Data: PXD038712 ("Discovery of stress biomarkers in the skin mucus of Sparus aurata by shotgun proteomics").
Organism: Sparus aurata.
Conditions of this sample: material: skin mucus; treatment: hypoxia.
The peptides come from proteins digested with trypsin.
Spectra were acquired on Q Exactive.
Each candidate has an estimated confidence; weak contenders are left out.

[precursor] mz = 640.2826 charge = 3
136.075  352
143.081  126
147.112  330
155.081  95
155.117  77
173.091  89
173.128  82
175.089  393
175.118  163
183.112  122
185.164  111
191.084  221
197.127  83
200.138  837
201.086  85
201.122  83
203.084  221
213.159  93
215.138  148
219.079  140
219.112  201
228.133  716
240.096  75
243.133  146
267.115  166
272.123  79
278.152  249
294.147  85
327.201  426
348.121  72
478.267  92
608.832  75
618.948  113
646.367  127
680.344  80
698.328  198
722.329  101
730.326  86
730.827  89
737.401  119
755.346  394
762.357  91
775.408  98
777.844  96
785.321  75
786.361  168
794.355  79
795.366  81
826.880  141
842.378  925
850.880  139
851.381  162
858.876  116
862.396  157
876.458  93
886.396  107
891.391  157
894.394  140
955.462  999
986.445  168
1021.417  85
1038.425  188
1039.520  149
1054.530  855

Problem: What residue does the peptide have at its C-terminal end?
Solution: Lysine [K].

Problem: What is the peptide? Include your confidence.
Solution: M[+15.9949]AEQAERYEDMASLMK
Conf.: 0.99

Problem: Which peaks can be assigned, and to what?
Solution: 136.075: immonium Y, 147.112: y1, 278.152: y2, 191.084: a2, 786.361: y13++, 851.381: y14++ M+1, 219.079: b2, 850.880: y14++, 618.948: p-CH4SO+++, 886.396: y15++, 722.329: y12++, 777.844: y13-NH3++, 155.081: b2-CH4SO, 478.267: y4, 795.366: y7, 680.344: y6, 348.121: b3